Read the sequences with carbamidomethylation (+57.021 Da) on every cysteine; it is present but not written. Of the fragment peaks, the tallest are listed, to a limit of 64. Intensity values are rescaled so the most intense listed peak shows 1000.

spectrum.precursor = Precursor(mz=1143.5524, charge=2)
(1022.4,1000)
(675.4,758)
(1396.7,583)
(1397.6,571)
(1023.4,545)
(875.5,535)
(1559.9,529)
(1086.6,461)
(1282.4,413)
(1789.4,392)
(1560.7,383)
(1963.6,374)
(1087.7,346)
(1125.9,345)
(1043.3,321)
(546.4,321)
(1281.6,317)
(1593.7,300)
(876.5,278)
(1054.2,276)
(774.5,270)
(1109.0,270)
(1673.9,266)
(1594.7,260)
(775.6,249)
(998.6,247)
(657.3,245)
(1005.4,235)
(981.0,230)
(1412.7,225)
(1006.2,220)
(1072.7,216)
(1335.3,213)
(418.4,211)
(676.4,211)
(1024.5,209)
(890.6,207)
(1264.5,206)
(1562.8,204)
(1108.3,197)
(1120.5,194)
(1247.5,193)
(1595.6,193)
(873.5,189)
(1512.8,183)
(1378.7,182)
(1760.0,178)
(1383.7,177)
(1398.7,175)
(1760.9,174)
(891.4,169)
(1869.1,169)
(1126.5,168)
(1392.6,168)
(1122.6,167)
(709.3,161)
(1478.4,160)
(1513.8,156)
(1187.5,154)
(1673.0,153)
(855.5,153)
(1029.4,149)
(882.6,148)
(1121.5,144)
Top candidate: NPLSDSLYDCVFTVEGAGLTK
Estimated confidence: confident, 99%
PTMs: only the fixed ones
Molecular formula: C100H156N24O35S
Matched intensity: 49%
Cleavages seen: 12 of 20
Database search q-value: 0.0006
Residues the ladder does not order: P2-D5, C10-V11, G16-A17, G18-K21
Annotation:
mz,ion
418.4,y4
546.4,y6
657.3,y7-18
675.4,y7
676.4,y7+i
709.3,b7-18
774.5,y8
873.5,b8-17
875.5,y9
876.5,y9+i
890.6,b8
1005.4,b9
1086.6,y20^2
1247.5,b11-17
1264.5,b11
1281.6,y12
1378.7,y13-18
1383.7,a12
1396.7,y13
1397.6,y13+i
1512.8,b13
1513.8,b13+i
1559.9,y14
1560.7,y14+i
1593.7,b14-18
1594.7,b14-18+i
1673.0,y15
1760.0,y16
1760.9,y16+i

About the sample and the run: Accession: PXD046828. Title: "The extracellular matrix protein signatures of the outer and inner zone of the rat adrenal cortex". Sample from Rattus norvegicus. Conditions of this sample: strain: Sprague-Dawley; extract: decellularized extracellular matrix; sex: female. Proteins were cut into peptides with trypsin. Fragmentation was carried out by CID, with LTQ Orbitrap Velos as the instrument. Low-resolution MS/MS; allow 0.5 m/z on fragment masses.